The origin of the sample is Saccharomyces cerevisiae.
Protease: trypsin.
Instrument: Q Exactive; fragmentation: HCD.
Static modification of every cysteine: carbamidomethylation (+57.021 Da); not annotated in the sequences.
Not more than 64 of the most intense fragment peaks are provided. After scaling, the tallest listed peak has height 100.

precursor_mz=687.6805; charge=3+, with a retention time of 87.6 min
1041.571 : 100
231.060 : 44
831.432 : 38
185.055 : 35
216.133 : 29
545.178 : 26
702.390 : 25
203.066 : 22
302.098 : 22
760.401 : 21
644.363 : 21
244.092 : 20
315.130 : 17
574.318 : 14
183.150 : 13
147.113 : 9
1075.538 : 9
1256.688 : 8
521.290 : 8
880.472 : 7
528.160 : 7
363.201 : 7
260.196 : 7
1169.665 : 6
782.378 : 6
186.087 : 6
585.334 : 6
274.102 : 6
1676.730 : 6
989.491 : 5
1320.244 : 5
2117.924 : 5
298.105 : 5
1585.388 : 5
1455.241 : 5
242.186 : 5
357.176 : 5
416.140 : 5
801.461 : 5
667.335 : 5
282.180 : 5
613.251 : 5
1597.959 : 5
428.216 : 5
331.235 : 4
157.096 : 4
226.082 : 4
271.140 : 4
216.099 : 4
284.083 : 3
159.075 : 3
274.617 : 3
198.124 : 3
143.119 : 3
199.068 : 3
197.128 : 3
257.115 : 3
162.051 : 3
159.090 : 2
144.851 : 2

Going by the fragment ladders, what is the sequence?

The precursor appears at m/z 687.6805 with charge 3+; its neutral mass is 2060.020 Da.

For the y series, read from the C-terminus and start from water plus a proton (19.018):
y1 147.113: +128.095 = K
y2 260.196: +113.083 = L/I
y3 331.235: +71.039 = A
y5 574.318: +243.083 = a gap, perhaps D + Q, or E + N, or G + W
y6 760.401: +186.083 = W
y7 831.432: +71.031 = A
y9 1041.571: +210.139 = a gap, perhaps L/I + P
y10 1169.665: +128.094 = K
y11 1256.688: +87.023 = S
From the last y ion up to MH+: 804.34 = a gap (residues unknown)

b-ion series, N-terminus onward, starting at 1.007 (a proton):
b2 231.060: +230.053 = maybe D + D
b3 302.098: +71.038 = A
b4 416.140: +114.042 = N
b5 545.178: +129.038 = E

Between the cleavages of b 545.178 and y 1256.688, by the precursor mass: 260.17 = a gap, perhaps F + L/I

Result: <230.053>ANE<260.17>SK<210.139>AW<243.083>ALK, incomplete where a mass is shown. L = Leu or Ile.

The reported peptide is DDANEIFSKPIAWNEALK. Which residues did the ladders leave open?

The gap of 230.053 is DD, calculated 230.054.
The gap of 260.17 is IF, calculated 260.152.
The gap of 210.139 is PI, calculated 210.137.
The gap of 243.083 is NE, calculated 243.086.
The whole peptide comes to 2060.021 Da, against 2060.020 measured.

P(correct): 99%
Annotation:
| m/z | ion |
|---|---|
| 147.113 | y1 |
| 260.196 | y2 |
| 331.235 | y3 |
| 574.318 | y5 |
| 760.401 | y6 |
| 831.432 | y7 |
| 1041.571 | y9 |
| 521.290 | y9^2 |
| 1169.665 | y10 |
| 585.334 | y10^2 |
| 1256.688 | y11 |
| 702.390 | y12^2 |
| 880.472 | y15^2 |
| 231.060 | b2 |
| 302.098 | b3 |
| 416.140 | b4 |
| 545.178 | b5 |
| 242.186 | y2-18 |
| 284.083 | b3-18 |
| 528.160 | b5-17 |
| 203.066 | a2 |
| 274.102 | a3 |
| 186.087 | int AN |
| 198.124 | int SK-18 |
| 216.099 | int NE-28 |
| 216.133 | int SK |
| 226.082 | int NE-18 |
| 244.092 | int NE |
| 282.180 | int PIA |
| 315.130 | int ANE |
| 357.176 | int NEI |
| 363.201 | int FSK |
| 428.216 | int ANEI |
| 159.090 | imm. W |